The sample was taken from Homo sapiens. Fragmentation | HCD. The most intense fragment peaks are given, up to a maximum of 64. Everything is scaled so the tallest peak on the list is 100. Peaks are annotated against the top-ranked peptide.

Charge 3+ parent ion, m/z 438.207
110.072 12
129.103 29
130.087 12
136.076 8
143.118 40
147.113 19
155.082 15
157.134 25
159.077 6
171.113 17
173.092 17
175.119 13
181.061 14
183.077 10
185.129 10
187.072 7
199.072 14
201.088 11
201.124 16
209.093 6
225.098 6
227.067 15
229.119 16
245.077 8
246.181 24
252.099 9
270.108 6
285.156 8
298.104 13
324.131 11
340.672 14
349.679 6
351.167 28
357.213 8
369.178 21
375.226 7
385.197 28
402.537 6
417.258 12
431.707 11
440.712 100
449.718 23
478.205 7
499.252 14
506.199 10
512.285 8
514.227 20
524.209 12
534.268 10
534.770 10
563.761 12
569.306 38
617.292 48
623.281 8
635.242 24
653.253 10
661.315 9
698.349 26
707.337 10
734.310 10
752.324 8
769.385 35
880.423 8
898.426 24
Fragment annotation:
- 110.07: imm. H
- 129.10: y1-18
- 130.09: y1-17
- 143.12: int AV-28
- 147.11: y1
- 159.08: int DA-28
- 171.11: int AV
- 173.09: int EA-28
- 183.08: int EA-18
- 187.07: int DA
- 201.09: int EA
- 201.12: int VE-28
- 227.07: b2-18
- 229.12: int VE
- 245.08: b2
- 246.18: y2
- 285.16: y5^2
- 298.10: b3-18
- 324.13: int EGH
- 340.67: y6-18^2
- 349.68: y6^2
- 357.21: y3-18
- 375.23: y3
- 385.20: y7^2
- 440.71: y8-18^2
- 449.72: y8^2
- 499.25: y9^2
- 512.29: y4
- 534.77: y10^2
- 569.31: y5
- 698.35: y6
- 769.39: y7
- 880.42: y8-18
- 898.43: y8
Assignment: EDAVEAEGHEVK (confidence 99%)
Modified residues: none | Molecular formula: C54H85N15O23 | Calculated mass: 1311.5943 Da | Cleavages seen: 10 of 11 | Species: Homo sapiens